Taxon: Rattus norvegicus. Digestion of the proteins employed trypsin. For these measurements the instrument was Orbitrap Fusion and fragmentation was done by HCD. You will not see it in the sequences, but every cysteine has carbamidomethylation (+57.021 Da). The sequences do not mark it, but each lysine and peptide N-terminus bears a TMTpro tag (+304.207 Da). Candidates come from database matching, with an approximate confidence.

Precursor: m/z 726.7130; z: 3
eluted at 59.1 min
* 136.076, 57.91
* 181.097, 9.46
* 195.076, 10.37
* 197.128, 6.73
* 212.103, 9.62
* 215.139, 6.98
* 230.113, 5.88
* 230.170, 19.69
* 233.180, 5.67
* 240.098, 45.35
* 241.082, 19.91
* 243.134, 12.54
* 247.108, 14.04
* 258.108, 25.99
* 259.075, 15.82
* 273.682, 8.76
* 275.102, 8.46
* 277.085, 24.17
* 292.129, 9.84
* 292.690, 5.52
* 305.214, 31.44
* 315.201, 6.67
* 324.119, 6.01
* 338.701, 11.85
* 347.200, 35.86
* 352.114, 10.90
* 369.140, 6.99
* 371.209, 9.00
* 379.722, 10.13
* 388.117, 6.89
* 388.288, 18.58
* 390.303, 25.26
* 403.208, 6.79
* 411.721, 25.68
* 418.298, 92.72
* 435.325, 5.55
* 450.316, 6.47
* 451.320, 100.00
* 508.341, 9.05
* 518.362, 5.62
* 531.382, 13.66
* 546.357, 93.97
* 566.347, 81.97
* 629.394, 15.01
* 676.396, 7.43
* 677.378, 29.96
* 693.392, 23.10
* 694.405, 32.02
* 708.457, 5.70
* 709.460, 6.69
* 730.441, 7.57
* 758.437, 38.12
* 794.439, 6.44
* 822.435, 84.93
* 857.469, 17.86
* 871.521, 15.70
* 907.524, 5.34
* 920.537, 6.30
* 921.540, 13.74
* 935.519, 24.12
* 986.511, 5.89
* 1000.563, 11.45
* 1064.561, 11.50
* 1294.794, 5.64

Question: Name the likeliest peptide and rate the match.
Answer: LQM(+15.99)ELEQEYQDK
Estimated confidence: 0.99

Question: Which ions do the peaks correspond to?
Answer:
451.320	y1
546.357	b2
418.298	b1
822.435	b4
566.347	y2
136.076	Imm-Y
240.098	EQ-H2O internal
758.437	b4-CH4SO
694.405	y3
305.214	tag ion
677.378	y3-NH3
258.108	EQ internal
390.303	a1
277.085	M(+15.99)E internal
935.519	b5
693.392	b3
857.469	y4
259.075	M(+15.99)E-H2O internal
871.521	b5-CH4SO
629.394	b3-CH4SO
243.134	EL internal
338.701	y3-H2O++
1064.561	b6
1000.563	b6-CH4SO
292.129	YQ internal
676.396	y3-H2O
215.139	EL-CO internal
794.439	a4
986.511	y5
230.113	EQ-CO internal
518.362	a2
907.524	a5

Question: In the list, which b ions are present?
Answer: b1, b2, b3, b4, b5 and b6.

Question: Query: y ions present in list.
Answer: y1, y2, y3, y4 and y5.